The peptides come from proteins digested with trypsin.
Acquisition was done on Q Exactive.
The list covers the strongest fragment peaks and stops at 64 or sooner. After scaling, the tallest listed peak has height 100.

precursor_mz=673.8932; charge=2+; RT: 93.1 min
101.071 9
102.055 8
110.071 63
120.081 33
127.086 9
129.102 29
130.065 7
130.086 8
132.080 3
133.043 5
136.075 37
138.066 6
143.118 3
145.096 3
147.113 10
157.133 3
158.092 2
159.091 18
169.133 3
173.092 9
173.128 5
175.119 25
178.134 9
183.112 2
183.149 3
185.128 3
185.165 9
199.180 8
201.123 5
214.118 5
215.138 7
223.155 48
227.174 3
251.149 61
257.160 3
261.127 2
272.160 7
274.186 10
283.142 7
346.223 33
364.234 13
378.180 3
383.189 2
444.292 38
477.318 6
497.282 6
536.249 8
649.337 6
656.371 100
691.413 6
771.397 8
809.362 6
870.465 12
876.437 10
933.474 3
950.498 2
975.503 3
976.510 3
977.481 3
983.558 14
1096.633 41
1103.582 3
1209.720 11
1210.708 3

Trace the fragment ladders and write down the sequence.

The precursor is at m/z 673.8932, its charge is 2+, and its neutral mass is 1345.772 Da.

y series, C-terminal end first, starting from the mass of water plus a proton (19.018):
y1 175.119: +156.101 = R
y2 274.186: +99.067 = V
y4 444.292: +170.106 = a gap (could be A + V, or G + L/I, in either order)
y6 656.371: +212.079 = a gap (could be D + P, in either order)
y7 771.397: +115.026 = D
y8 870.465: +99.068 = V
y9 983.558: +113.093 = L/I
y10 1096.633: +113.075 = L/I
y11 1209.720: +113.087 = L/I
Gap between the last y ion and the whole peptide (MH+): 137.06 = H

The b series is read from the N-terminus and starts from a proton (1.007):
b2 251.149: +250.142 = a gap (could be H + L/I, in either order)
b3 364.234: +113.085 = L/I
b4 477.318: +113.084 = L/I
b6 691.413: +214.095 = a gap (could be D + V, in either order)

These steps get as far as HLLLVD[212.079 Da][170.106 Da]VR, leaving the gaps open. L stands for leucine or isoleucine, which have the same mass.

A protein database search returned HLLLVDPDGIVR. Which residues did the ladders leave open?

212.079 = PD (calculated 212.080)
170.106 = GI (calculated 170.106)
Peptide mass: 1345.772 Da (calculated).

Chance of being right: 99%
What each peak is: 110.071 is immonium H | 158.092 is y1-NH3 | 175.119 is y1 | 199.180 is int. LL-CO | 223.155 is a2 | 227.174 is int. LL | 251.149 is b2 | 257.160 is y2-NH3 | 274.186 is y2 | 346.223 is b3-H2O | 364.234 is b3 | 383.189 is int. PDGI | 444.292 is y4 | 477.318 is b4 | 656.371 is y6 | 691.413 is b6 | 771.397 is y7 | 870.465 is y8 | 983.558 is y9 | 1096.633 is y10 | 1209.720 is y11